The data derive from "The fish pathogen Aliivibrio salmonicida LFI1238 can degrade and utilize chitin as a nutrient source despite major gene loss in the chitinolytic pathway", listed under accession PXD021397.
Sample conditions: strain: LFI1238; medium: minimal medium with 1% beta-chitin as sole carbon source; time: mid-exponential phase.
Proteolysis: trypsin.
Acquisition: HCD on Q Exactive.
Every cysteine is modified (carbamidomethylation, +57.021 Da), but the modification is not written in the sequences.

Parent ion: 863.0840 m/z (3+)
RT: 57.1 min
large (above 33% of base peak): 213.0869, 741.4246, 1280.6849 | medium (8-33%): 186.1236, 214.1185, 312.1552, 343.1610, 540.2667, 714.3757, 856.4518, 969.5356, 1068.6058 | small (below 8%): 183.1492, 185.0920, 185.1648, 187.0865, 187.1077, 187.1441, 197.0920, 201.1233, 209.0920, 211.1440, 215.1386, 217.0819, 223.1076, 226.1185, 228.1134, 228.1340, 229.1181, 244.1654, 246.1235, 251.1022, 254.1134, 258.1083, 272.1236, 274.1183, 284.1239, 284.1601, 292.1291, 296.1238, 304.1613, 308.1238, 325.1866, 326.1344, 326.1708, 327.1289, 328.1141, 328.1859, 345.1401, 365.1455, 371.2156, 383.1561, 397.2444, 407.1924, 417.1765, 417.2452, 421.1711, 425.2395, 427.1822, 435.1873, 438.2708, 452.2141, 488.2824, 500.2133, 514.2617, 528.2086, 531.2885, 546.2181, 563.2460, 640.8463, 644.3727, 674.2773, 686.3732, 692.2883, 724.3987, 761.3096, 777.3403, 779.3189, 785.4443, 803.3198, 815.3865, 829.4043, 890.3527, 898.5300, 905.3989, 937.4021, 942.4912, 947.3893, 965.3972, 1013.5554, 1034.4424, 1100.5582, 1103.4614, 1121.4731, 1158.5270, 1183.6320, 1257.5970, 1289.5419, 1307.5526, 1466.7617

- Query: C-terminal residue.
  It is arginine (R).

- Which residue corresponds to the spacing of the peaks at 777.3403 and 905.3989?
  The interval measures 128.0586 and matches glutamine (Q), residue mass 128.0586.

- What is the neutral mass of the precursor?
  From (m/z − 1.00728) × 3 we get 2586.230 Da.

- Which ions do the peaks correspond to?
  y2: 304.1613
y3: 417.2452
y4: 531.2885
y5: 644.3727
y6: 741.4246
y6++: 371.2156
y7: 856.4518
y8: 969.5356
y9: 1068.6058
y10: 1183.6320
y11: 1280.6849
y11++: 640.8463
y12: 1466.7617
b2: 214.1185
b3: 343.1610
b7: 777.3403
b8: 905.3989
b9: 1034.4424
b10: 1121.4731
b11: 1307.5526
y4-NH3: 514.2617
y6-NH3: 724.3987
b2-NH3: 197.0920
b3-NH3: 326.1344
b10-H2O: 1103.4614
b11-H2O: 1289.5419
a2: 186.1236
PI-CO internal: 183.1492
PS internal: 185.0920
VE-CO internal: 201.1233
PI internal: 211.1440
PD internal: 213.0869
ES internal: 217.0819
SY-CO internal: 223.1076
IN internal: 228.1340
VE internal: 229.1181
SW-CO internal: 246.1235
SY internal: 251.1022
PSS-H2O internal: 254.1134
QE internal: 258.1083
PSS internal: 272.1236
SW internal: 274.1183
YQ internal: 292.1291
PDV internal: 312.1552
PIN internal: 325.1866
VEP internal: 326.1708
QES-H2O internal: 327.1289
DVL internal: 328.1859
QES internal: 345.1401
YQE internal: 421.1711
PDVL internal: 425.2395
PSSY internal: 435.1873
PINL internal: 438.2708
ESWP internal: 500.2133
PDVLD internal: 540.2667
PSSYQ internal: 563.2460
PSSYQE internal: 692.2883

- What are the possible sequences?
  NVEPSSYQESWPDVLDPINLER [99%]

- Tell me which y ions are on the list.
  y2, y3, y4, y5, y6, y7, y8, y9, y10, y11 and y12.